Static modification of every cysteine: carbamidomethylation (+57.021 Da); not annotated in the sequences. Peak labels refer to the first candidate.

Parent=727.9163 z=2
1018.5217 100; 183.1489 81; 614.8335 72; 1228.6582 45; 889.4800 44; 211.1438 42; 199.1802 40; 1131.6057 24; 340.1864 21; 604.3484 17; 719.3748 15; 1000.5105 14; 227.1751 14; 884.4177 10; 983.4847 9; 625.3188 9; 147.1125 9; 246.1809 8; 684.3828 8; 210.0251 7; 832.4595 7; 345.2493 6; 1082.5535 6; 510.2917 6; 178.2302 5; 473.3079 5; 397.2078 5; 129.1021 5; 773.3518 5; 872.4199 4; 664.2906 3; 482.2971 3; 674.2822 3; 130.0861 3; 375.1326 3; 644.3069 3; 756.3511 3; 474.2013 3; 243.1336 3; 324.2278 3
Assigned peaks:
- y1-H2O, 129.10
- y1-NH3, 130.09
- y1, 147.11
- IP-CO internal, 183.15
- a2, 199.18
- IP internal, 211.14
- b2, 227.18
- IE internal, 243.13
- y2, 246.18
- b3, 324.23
- PIE internal, 340.19
- y3, 345.25
- DMQ internal, 375.13
- PIEG internal, 397.21
- y4, 473.31
- DMQV internal, 474.20
- PIEGL internal, 510.29
- y5, 604.35
- y11^2+, 614.83
- PIEGLD internal, 625.32
- y6, 719.37
- y7, 832.46
- y8, 889.48
- y9-H2O, 1000.51
- y9, 1018.52
- y10, 1131.61
- y11, 1228.66
Match: IIPIEGLDMQVVK 0.99
Calculated mass: 1453.8214 Da | Precursor mass error: -2.3 ppm | Explained intensity: 90% | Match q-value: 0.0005 | Order taken from the database: none

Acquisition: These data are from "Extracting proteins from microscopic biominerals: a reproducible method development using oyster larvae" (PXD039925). The biological material was derived from Magallana hongkongensis. Cleaved with trypsin. Instrument: Orbitrap Fusion Lumos; fragmentation: HCD.